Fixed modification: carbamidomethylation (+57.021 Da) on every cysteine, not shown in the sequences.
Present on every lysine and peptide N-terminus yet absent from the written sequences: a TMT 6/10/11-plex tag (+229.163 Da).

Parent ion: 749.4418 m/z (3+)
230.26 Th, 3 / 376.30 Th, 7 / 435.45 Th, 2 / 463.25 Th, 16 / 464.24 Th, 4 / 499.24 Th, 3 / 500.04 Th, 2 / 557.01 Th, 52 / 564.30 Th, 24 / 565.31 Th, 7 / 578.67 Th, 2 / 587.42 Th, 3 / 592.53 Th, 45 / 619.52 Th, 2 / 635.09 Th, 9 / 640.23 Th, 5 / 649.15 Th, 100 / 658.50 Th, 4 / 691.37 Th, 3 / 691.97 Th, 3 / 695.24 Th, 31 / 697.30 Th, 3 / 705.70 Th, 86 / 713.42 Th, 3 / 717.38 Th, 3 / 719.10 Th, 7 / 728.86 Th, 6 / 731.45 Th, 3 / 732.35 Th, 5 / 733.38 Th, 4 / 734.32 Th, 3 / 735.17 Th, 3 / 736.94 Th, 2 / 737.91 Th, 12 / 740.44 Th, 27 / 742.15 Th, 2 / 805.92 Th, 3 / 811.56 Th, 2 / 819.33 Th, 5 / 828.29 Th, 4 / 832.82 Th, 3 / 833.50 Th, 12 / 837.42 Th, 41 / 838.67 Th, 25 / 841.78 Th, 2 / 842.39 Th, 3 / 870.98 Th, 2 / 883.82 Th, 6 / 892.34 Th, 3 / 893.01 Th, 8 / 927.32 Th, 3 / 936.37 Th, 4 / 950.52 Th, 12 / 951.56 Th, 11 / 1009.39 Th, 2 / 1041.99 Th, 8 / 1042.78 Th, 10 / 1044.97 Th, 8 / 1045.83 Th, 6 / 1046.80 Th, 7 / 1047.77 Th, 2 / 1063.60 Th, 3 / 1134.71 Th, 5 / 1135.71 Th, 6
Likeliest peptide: KAPNQDALISWTSK
P(correct): 99%
Modifications: only the fixed ones | Calculated monoisotopic mass: 2245.3039 Da | Precursor mass error: -0.1 ppm | Explained intensity: 63% | Bond coverage: 10 of 13 | Organism: Paratrimastix pyriformis | Neutral mass: 2245.304 Da
Assignments: 376.30 (y1), 463.25 (y2), 564.30 (y3), 837.42 (y5), 950.52 (y6), 1063.60 (y7), 1134.71 (y8), 587.42 (b1), 658.50 (b2), 499.24 (b5++), 557.01 (b6++), 592.53 (b7++), 649.15 (b8++), 705.70 (b9++), 732.35 (y4-H2O), 740.44 (b10-NH3++ or b10-H2O++), 464.24 (y2 13C), 565.31 (y3 13C)

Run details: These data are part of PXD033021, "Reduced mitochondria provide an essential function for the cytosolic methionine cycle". Sample from Paratrimastix pyriformis. Sample conditions: material: cells; tmt channels: differential centrifugation subcellular fractions (LOPIT). The digest was prepared with trypsin. Tandem mass spectra were obtained on Orbitrap Fusion by means of CID fragmentation. Low-resolution MS/MS; allow 0.5 m/z on fragment masses.